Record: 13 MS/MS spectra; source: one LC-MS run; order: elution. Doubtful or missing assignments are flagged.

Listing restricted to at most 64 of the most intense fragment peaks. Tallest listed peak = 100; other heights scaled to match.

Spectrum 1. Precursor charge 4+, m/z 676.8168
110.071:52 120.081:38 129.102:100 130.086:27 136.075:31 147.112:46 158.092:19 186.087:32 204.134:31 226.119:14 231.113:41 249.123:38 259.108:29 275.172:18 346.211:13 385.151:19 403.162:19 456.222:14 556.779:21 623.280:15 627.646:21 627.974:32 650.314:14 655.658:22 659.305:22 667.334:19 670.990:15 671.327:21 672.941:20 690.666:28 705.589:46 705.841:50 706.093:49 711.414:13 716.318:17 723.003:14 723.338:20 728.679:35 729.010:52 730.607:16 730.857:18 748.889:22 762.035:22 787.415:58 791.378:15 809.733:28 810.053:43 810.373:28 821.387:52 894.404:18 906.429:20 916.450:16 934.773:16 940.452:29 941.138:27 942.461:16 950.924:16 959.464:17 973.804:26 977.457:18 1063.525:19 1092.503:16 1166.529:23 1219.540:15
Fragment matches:
imm. H 110.071
imm. F 120.081
y(1)-H2O 129.102
y(1)-NH3 130.086
y(1) 147.112
a(2) 249.123
b(2)-H2O 259.108
b(4)-H2O 403.162
y(10) 2+ 623.280
y(17) 3+ 690.666
y(11) 2+ 716.318
y(18) 3+ 728.679
y(18) 3+ M+1 729.010
y(21) 3+ 809.733
y(13) 2+ 821.387
y(7) 906.429
y(15) 2+ 942.461
y(8) 977.457
y(18) 2+ 1092.503
Best hit: EFGSVNGENKPIWMHAEEREESK via the M+1 peak
Certainty: fairly high
Alternatives: none in contention
Modified residues: none; Backbone bonds with an ion: 10 of 22; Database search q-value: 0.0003; Source protein: Kinesin light chain 2 (Klc2, O88448)

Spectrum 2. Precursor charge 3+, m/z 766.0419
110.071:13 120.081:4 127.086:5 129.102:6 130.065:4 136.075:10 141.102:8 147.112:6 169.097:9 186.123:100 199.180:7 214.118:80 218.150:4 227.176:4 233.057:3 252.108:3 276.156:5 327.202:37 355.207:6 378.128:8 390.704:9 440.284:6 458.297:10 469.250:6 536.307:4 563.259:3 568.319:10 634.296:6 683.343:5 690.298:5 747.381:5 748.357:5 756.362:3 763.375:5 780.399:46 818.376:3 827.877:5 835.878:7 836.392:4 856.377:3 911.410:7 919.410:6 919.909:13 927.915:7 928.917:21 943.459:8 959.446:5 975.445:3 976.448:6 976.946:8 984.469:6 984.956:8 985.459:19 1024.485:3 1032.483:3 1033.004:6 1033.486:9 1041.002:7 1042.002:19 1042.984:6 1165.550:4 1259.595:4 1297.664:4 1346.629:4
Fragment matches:
imm. H 110.071
y(1)-H2O 129.102
imm. Y 136.075
y(1) 147.112
a(2) 186.123
int II-CO 199.180
b(2) 214.118
y(2) 218.150
int II 227.176
int NH 252.108
b(3) 327.202
y(3) 355.207
y(7) 2+ 390.704
b(4) 440.284
y(4) 469.250
int PDVNH 563.259
y(5) 568.319
int PDVNHA 634.296
y(6) 683.343
y(7)-NH3 763.375
y(7) 780.399
y(15) 2+ 827.877
y(16)-H2O 2+ 919.909
y(16) 2+ 928.917
y(8) 943.459
y(17)-H2O 2+ 976.448
y(17)-NH3 2+ 976.946
y(17) 2+ 985.459
y(18)-H2O 2+ 1033.004
y(18)-NH3 2+ 1033.486
y(18) 2+ 1042.002
y(11) 1259.595
y(12) 1346.629
Best hit: NVIIW[Oxidation]GNHSSTQYPDVNHAK
Certainty: low
Alternatives: NVIIWGNH[Oxidation]SSTQYPDVNHAK - very low
These differ only in where the modification sits.

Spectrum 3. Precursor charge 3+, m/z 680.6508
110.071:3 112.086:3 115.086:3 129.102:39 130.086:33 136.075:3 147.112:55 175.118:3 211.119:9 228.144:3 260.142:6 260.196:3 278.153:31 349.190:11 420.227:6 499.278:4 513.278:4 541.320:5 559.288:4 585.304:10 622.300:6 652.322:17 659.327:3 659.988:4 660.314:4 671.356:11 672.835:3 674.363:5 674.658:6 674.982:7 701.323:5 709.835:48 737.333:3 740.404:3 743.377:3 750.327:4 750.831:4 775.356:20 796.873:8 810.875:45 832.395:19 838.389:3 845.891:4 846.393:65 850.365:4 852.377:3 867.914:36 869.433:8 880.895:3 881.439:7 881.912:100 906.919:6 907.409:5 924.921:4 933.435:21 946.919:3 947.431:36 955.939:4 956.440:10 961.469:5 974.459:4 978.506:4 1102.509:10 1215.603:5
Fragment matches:
imm. R-NH3 112.086
y(1)-H2O 129.102
y(1)-NH3 130.086
imm. Y 136.075
y(1) 147.112
y(2)-H2O 260.142
y(2) 278.153
y(3) 349.190
y(4) 420.227
b(9) 2+ 513.278
y(6) 622.300
b(11) 2+ 652.322
precursor-H2O 3+ 674.658
precursor-NH3 3+ 674.982
b(12)-NH3 2+ 701.323
b(12) 2+ 709.835
y(7) 737.333
b(7) 740.404
y(13) 2+ 750.327
y(13) 2+ M+1 750.831
b(13) 2+ 775.356
b(14) 2+ 810.875
b(15) 2+ 846.393
y(15) 2+ 850.365
b(8) 869.433
b(16) 2+ 881.912
y(16) 2+ 906.919
b(17) 2+ 947.431
Best hit: [Formyl]-AKLAEQAERYDDMAAAMK
Certainty: fairly high
Alternatives: none in contention
Modified residues: formylation on the N-terminus; Backbone bonds with an ion: 13 of 17; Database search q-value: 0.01

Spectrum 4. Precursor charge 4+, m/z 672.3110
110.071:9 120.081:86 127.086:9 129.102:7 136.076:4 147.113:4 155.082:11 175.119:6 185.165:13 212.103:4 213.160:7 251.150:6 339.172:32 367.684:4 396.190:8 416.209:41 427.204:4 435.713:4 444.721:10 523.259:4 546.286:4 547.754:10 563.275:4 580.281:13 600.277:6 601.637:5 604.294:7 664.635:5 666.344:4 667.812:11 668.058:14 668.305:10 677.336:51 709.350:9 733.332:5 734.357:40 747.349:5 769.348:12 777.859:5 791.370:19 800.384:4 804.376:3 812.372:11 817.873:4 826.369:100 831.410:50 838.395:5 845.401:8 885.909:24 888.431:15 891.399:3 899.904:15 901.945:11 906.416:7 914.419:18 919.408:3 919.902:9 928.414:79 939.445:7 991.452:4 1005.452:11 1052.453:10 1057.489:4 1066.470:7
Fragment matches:
imm. F 120.081
int GP-CO 127.086
int GP 155.082
y(1) 175.119
int GPG 212.103
y(6) 2+ 339.172
y(7) 2+ 367.684
int PGPGS 396.190
y(8) 2+ 416.209
y(9)-H2O 2+ 435.713
y(9) 2+ 444.721
y(4) 523.259
y(5) 580.281
b(19) 3+ 600.277
precursor-H2O 4+ 667.812
precursor-NH3 4+ 668.058
precursor-NH3 4+ M+1 668.305
y(6) 677.336
b(8) 733.332
y(7) 734.357
b(17) 2+ 769.348
b(18) 2+ 826.369
y(8) 831.410
y(9) 888.431
b(19)-NH3 2+ 891.399
b(19) 2+ 899.904
b(10)-H2O 919.408
b(20)-NH3 2+ 919.902
b(20) 2+ 928.414
b(22) 2+ 1005.452
b(11) 1052.453
Best hit: SGRGGNFGFGDSR[Methyl]GGGGNFGPGPGSNFR
Certainty: very low
Alternatives: SGR[Methyl]GGNFGFGDSRGGGGNFGPGPGSNFR - very low
These differ only in where the modification sits.

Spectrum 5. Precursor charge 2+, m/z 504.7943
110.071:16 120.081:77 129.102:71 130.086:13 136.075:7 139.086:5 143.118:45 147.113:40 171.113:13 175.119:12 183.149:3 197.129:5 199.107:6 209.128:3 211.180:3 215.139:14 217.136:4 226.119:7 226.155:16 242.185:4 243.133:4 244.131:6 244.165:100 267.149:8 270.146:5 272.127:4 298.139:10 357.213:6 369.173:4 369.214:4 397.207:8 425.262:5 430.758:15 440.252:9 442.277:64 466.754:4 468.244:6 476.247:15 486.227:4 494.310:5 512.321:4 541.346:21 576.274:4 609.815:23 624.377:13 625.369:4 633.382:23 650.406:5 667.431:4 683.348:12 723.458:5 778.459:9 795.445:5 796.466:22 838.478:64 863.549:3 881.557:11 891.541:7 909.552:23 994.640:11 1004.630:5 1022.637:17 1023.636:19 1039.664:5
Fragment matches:
a(2) 143.118
b(2) 171.113
y(1) 175.119
int DS[Dehydrated]L 298.139
int VDS[Dehydrated]L 397.207
a(5) 440.252
y(4) 442.277
b(5) 468.244
y(5) 541.346
y(7) 723.458
y(8) 838.478
Best hit: AVDS[Dehydrated]LVPIGR
Certainty: very low
Alternatives: none in contention

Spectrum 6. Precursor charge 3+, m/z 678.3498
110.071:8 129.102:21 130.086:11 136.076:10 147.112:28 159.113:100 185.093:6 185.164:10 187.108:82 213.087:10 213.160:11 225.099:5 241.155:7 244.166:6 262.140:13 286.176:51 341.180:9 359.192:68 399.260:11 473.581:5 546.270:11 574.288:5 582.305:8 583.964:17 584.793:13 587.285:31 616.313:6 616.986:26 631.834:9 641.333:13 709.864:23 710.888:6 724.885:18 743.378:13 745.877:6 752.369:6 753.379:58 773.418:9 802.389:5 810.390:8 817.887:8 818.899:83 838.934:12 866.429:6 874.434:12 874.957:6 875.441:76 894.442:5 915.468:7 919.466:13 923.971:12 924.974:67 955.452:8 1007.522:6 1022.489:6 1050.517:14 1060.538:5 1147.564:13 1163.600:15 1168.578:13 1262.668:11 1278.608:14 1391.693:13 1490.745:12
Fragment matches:
imm. H 110.071
y(1)-H2O 129.102
y(1)-NH3 130.086
y(1) 147.112
a(2) 159.113
int PD-CO 185.093
int VL-CO 185.164
b(2) 187.108
int PD 213.087
int VL 213.160
y(2) 262.140
b(3) 286.176
y(3)-H2O 341.180
y(3) 359.192
b(4) 399.260
y(11) 2+ 584.793
y(5) 587.285
y(17) 3+ 616.313
y(12) 2+ 641.333
y(13) 2+ 709.864
y(7) 743.378
b(7) 752.369
y(15) 2+ 817.887
y(16) 2+ 874.434
y(17) 2+ 923.971
y(9) 955.452
y(11) 1168.578
Best hit: SVVLM[Oxidation]S[Dehydrated]HLGRPDGVPMPDK
Certainty: fairly high
Alternatives: none in contention
Modified residues: oxidation on M5 and dehydration on S6; Backbone bonds with an ion: 12 of 18; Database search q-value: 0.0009

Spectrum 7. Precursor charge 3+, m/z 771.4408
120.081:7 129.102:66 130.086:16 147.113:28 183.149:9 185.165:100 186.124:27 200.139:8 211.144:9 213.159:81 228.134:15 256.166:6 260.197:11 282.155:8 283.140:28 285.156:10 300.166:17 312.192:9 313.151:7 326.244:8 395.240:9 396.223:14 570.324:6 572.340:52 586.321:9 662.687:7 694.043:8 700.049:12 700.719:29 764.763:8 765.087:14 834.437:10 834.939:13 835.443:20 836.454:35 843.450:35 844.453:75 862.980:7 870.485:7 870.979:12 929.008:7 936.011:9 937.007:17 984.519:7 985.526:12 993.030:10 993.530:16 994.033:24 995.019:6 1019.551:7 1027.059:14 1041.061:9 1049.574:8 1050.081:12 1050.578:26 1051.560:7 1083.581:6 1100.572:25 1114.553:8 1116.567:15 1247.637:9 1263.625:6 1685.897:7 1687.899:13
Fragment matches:
imm. F 120.081
y(1)-H2O 129.102
y(1)-NH3 130.086
y(1) 147.113
a(2) 185.165
int GK 186.124
int IN-CO 200.139
b(2) 213.159
int IN 228.134
y(2) 260.197
int ING 285.156
int NGK 300.166
int PTN 313.151
b(3) 326.244
y(5) 572.340
y(18) 3+ 700.719
y(14)-H2O 2+ 835.443
y(14) 2+ 844.453
b(15) 2+ 870.979
y(16) 2+ 937.007
y(17)-NH3 2+ 985.526
y(17) 2+ 994.033
b(18) 2+ 1027.059
y(18) 2+ 1050.578
y(9) 1100.572
y(10) 1247.637
y(14) 1687.899
Best hit: LVINGKP[Oxidation]ITIFQERDPTNIK
Certainty: very low
Alternatives: none in contention

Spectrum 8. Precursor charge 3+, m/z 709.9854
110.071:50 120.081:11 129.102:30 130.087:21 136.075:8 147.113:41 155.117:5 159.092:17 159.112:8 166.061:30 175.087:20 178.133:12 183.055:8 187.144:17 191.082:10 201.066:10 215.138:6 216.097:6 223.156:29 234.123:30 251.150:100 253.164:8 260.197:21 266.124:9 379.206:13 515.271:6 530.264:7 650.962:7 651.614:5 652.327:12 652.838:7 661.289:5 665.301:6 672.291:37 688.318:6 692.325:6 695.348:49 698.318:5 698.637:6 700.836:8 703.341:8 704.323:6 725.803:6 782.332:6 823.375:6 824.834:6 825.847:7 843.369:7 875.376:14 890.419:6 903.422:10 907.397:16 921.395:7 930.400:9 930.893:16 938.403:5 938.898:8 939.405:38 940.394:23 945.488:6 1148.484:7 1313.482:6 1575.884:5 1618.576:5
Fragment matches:
imm. H 110.071
imm. F 120.081
y(1)-H2O 129.102
y(1)-NH3 130.087
y(1) 147.113
imm. W 159.092
a(2) 223.156
b(2) 251.150
y(2) 260.197
int HQ 266.124
b(3) 379.206
y(15) 3+ 672.291
b(12) 2+ 782.332
b(13) 2+ 825.847
y(13) 2+ 875.376
y(14)-H2O 2+ 930.400
y(14)-NH3 2+ 930.893
y(7) 938.403
y(14) 2+ 939.405
Best hit: LHQFFRDMDDEESW[Dioxidation]IK
Certainty: fairly high
Alternatives: none in contention
Modified residues: dioxidation on W14; Backbone bonds with an ion: 8 of 15; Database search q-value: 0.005

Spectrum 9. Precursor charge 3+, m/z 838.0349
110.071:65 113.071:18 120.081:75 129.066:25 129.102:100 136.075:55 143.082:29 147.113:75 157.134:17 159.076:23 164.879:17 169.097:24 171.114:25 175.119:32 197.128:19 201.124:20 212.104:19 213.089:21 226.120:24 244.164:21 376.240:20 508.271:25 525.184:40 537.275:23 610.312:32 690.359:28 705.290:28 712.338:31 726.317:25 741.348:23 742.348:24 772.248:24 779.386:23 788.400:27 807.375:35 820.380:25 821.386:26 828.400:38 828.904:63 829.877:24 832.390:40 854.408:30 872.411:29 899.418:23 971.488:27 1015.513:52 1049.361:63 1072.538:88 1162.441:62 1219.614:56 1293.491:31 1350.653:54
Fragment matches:
imm. H 110.071
imm. F 120.081
y(1)-H2O 129.102
imm. Y 136.075
y(1) 147.113
int GT 159.076
int GPG 212.104
y(10) 2+ 508.271
b(9) 2+ 525.184
y(12) 2+ 610.312
y(7) 690.359
b(7) 772.248
y(10) 1015.513
b(9) 1049.361
y(11) 1072.538
b(10) 1162.441
y(12) 1219.614
b(11) 1293.491
y(13) 1350.653
Best hit: DMHGDSEYNIMFGPDICGPGTKK
Certainty: fairly high
Alternatives: none in contention
Modified residues: none; Backbone bonds with an ion: 8 of 22; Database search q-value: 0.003

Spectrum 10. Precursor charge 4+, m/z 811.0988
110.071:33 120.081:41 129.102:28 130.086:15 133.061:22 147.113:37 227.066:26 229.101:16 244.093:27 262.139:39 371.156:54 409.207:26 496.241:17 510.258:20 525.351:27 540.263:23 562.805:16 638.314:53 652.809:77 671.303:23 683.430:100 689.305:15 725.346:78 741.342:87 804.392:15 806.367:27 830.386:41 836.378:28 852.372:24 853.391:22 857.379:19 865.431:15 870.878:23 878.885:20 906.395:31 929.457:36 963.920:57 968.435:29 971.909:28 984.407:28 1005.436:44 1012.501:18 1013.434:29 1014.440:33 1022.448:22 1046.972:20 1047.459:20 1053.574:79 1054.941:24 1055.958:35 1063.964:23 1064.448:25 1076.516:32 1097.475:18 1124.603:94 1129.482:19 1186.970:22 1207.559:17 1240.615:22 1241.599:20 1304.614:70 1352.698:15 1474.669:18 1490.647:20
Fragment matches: none made
Best hit: no reliable match

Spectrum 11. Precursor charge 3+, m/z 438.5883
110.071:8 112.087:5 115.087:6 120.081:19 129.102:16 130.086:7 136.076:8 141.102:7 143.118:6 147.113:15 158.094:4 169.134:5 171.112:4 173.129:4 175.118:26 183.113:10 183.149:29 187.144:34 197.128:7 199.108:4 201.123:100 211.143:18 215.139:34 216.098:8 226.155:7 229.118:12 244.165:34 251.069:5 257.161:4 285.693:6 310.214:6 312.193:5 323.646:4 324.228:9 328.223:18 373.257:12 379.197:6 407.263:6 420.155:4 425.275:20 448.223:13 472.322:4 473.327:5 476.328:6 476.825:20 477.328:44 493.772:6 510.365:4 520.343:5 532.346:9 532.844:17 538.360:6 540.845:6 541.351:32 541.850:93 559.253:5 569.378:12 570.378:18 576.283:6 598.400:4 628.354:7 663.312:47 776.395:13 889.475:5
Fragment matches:
y(1)-H2O 129.102
y(1)-NH3 130.086
y(1) 147.113
a(2) 187.144
b(2)-H2O 197.128
b(2) 215.139
y(4)-NH3 2+ 216.098
y(2)-H2O 226.155
y(2) 244.165
b(3)-H2O 310.214
y(6)-NH3 2+ 323.646
int IIP 324.228
b(3) 328.223
b(4)-H2O 407.263
int SQCT 420.155
b(4) 425.275
y(4) 448.223
y(9) 2+ 493.772
a(5) 510.365
b(5)-H2O 520.343
b(5) 538.360
y(5)-NH3 559.253
y(5) 576.283
y(6) 663.312
y(7) 776.395
y(8) 889.475
Best hit: TIIPLISQCTPK
Certainty: high
Alternatives: none in contention
Modified residues: none; Backbone bonds with an ion: 9 of 11; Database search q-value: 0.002

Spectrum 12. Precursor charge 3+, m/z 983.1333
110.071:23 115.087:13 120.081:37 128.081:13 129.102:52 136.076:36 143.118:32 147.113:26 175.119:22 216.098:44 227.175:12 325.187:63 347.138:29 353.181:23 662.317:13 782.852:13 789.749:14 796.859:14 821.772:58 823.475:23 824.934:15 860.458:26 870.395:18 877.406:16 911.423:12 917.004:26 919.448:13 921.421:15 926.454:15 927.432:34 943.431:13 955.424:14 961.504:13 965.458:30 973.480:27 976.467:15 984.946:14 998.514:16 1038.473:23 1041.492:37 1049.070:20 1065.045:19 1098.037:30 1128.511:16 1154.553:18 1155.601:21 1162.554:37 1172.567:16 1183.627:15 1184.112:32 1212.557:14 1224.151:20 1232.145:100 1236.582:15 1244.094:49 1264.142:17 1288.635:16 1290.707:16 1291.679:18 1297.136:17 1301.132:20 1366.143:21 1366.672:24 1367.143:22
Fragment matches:
imm. F 120.081
imm. Y 136.076
y(1) 175.119
b(2) 216.098
b(3) 347.138
y(15) 2+ 927.432
y(16) 2+ 984.946
y(17) 2+ 1041.492
y(18) 2+ 1098.037
y(19) 2+ 1162.554
y(20) 2+ 1244.094
y(22) 2+ 1366.143
Best hit: SQMIYEIIDNSQGFYVC[Carbamidomethyl]PVERQNR via the M+1 peak
Certainty: fairly high
Alternatives: none in contention
Modified residues: carbamidomethylation on C17; Backbone bonds with an ion: 9 of 23; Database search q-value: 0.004; Source protein: Phosphoserine aminotransferase (Psat1, Q99K85)

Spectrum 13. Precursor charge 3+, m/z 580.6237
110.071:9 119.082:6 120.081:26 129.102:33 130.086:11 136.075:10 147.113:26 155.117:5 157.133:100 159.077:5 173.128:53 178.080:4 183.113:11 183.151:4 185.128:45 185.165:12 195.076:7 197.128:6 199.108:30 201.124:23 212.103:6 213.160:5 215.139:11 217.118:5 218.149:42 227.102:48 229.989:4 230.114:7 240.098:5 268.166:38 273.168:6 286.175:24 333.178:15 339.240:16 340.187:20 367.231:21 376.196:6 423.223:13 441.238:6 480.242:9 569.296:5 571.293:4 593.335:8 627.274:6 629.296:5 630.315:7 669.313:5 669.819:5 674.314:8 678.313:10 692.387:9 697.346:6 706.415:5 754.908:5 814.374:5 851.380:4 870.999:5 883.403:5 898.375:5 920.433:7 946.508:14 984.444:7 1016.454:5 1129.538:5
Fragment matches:
imm. F 120.081
y(1)-H2O 129.102
y(1)-NH3 130.086
y(1) 147.113
a(2) 157.133
b(2) 185.128
int VP 197.128
int PE-CO 199.108
y(2)-NH3 201.124
int LT 215.139
y(2) 218.149
int PE 227.102
b(3)-H2O 268.166
b(3) 286.175
y(3) 333.178
int PEL 340.187
b(4)-H2O 367.231
y(4) 480.242
b(6)-H2O 593.335
y(11)-H2O 2+ 669.313
y(11)-H2O 2+ M+1 669.819
y(11) 2+ 678.313
b(7)-H2O 706.415
y(8) 1016.454
y(9) 1129.538
Best hit: ALTVPELT[Phospho]QQVFDAK
Certainty: medium
Alternatives: none in contention

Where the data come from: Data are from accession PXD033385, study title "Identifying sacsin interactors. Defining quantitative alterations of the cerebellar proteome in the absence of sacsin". Species in the dataset: Homo sapiens and Mus musculus. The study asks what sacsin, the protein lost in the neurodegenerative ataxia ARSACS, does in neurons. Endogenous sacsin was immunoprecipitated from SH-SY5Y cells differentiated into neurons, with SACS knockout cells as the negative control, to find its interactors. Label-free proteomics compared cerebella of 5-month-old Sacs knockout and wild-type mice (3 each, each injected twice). enzyme=trypsin. Spectra were acquired by HCD fragmentation.